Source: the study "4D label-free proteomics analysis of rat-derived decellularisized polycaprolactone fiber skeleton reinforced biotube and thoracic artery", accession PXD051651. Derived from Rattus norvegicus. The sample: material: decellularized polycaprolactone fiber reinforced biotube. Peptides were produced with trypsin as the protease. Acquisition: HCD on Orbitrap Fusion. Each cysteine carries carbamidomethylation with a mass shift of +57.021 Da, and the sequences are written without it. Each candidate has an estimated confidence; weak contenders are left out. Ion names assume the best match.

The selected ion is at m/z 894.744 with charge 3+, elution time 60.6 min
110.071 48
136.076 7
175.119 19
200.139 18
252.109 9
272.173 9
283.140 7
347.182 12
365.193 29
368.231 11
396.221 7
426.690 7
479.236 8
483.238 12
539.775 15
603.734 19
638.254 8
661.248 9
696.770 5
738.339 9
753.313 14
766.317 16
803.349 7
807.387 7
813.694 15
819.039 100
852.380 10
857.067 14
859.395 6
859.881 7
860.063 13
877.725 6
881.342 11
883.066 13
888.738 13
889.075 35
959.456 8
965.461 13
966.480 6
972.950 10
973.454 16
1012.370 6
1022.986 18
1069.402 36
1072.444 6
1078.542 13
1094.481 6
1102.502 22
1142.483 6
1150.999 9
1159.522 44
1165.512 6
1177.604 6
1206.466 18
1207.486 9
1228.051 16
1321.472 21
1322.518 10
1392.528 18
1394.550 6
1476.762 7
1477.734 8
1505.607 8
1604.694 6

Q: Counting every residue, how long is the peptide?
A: Residues: 23.

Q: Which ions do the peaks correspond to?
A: 110.071 = imm. H; 175.119 = y(1); 200.139 = a(2); 252.109 = int(HN); 347.182 = b(3)-H2O; 365.193 = b(3); 426.690 = b(7)²⁺; 479.236 = b(4); 483.238 = b(8)²⁺; 539.775 = b(9)²⁺; 603.734 = y(10)²⁺; 638.254 = y(5); 661.248 = y(11)²⁺; 696.770 = y(12)²⁺; 738.339 = b(6); 753.313 = y(13)²⁺; 766.317 = y(6); 819.039 = y(21)³⁺; 852.380 = b(7); 859.395 = y(15)²⁺; 881.342 = y(7); 888.738 = p-H2O³⁺; 889.075 = p-NH3³⁺; 965.461 = b(8); 972.950 = y(17)²⁺; 973.454 = y(17)²⁺+i; 1012.370 = y(8); 1022.986 = b(18)²⁺; 1069.402 = y(9); 1078.542 = b(9); 1102.502 = y(19)²⁺; 1150.999 = y(20)-NH3²⁺; 1159.522 = y(20)²⁺; 1177.604 = b(10); 1206.466 = y(10); 1228.051 = y(21)²⁺; 1321.472 = y(11); 1392.528 = y(12); 1476.762 = b(13); 1505.607 = y(13); 1604.694 = y(14)

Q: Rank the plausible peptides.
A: NLHNCVNIIVLADHGMDQTSCDR, firm